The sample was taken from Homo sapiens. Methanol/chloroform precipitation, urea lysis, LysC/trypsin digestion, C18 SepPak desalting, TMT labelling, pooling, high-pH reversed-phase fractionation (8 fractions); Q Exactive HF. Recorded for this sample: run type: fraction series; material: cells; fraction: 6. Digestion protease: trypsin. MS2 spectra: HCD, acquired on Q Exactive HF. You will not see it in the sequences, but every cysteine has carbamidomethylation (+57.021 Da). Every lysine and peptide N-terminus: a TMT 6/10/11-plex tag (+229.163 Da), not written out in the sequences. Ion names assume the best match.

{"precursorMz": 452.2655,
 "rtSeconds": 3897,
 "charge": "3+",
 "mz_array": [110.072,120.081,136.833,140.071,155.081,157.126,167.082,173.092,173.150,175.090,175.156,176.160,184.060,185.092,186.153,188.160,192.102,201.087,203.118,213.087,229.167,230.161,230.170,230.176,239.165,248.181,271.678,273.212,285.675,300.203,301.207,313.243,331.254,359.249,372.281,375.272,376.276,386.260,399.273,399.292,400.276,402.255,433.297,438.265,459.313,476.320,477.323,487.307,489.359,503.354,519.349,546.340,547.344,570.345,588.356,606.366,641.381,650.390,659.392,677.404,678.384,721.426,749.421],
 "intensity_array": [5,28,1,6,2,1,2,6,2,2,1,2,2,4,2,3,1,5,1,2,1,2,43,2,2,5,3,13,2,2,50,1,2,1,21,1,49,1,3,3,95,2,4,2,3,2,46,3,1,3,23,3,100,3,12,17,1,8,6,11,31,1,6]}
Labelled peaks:
- y1, 376.28
- y2, 477.32
- y2(2+), 239.17
- y3, 606.37
- y4, 677.40
- b1, 301.21
- b2, 400.28
- b3, 547.34
- b4, 678.38
- b5, 749.42
- y1-NH3, 359.25
- y2-H2O, 459.31
- y2-H2O(2+), 230.16
- y3-H2O, 588.36
- y4-H2O, 659.39
- a1, 273.21
- a2, 372.28
- a3, 519.35
- a4, 650.39
- a5, 721.43
- int. AE-CO, 173.09
- int. AE, 201.09
- immonium F, 120.08
- tag ion, 230.17
Possible sequences:
1. AVFMAETK	almost certain, 99%
PTMs: only the fixed ones
Formula: C56[13C]8H105N11[15N]2O16S
Theoretical neutral mass: 1353.7732 Da
Mass error: +1.1 ppm
Matched intensity: 87%
Bonds covered: 7 of 7
Organism: Homo sapiens
Neutral mass: 1353.775 Da
Residues the ladder does not order: none